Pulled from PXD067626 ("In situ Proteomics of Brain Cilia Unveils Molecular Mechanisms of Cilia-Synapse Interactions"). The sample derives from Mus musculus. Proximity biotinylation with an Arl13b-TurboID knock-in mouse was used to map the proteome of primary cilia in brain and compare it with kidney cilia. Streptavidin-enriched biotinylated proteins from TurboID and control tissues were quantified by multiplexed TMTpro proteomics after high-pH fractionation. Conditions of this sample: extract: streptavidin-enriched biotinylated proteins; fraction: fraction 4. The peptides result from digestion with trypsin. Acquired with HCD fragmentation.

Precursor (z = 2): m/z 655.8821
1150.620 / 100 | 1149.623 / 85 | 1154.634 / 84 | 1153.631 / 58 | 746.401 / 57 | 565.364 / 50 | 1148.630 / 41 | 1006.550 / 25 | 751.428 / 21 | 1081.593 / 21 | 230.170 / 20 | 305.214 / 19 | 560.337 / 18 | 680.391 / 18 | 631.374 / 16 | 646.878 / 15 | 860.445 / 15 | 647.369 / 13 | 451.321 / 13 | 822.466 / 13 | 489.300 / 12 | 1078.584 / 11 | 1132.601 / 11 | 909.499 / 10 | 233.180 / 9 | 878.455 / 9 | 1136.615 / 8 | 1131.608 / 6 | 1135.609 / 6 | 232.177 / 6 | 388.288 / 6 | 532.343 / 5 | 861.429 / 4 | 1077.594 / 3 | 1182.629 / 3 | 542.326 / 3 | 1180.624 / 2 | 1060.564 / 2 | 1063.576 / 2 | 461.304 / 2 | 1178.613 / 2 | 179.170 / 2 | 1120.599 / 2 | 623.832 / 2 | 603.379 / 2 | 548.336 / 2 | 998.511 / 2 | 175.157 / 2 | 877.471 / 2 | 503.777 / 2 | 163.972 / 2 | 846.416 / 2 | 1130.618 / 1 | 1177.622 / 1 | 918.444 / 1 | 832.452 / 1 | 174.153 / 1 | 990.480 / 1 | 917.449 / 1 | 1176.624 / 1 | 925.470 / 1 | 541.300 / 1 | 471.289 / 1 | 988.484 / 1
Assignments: b5 = 746.401 | y2 = 565.364 | y4 = 751.428 | cleaved tag = 305.214 | b3 = 560.337 | y3 = 680.391 | b4 = 631.374 | precursor-18^2 = 646.878 | b6 = 860.445 | precursor-17^2 = 647.369 | y1 = 451.321 | y5 = 822.466 | b2 = 489.300 | y6 = 909.499 | a3 = 532.343 | b3-18 = 542.326 | a2 = 461.304 | a4 = 603.379 | y2-17 = 548.336 | a6 = 832.452 | b2-18 = 471.289
Matches:
- (+304.21)-PSAADNK(+304.21) (99%)
Formula: C44[13C]14H97N11[15N]4O18 | Theoretical neutral mass: 1309.7487 Da | Cleavages seen: 6 of 6 | Measured neutral mass: 1309.750 Da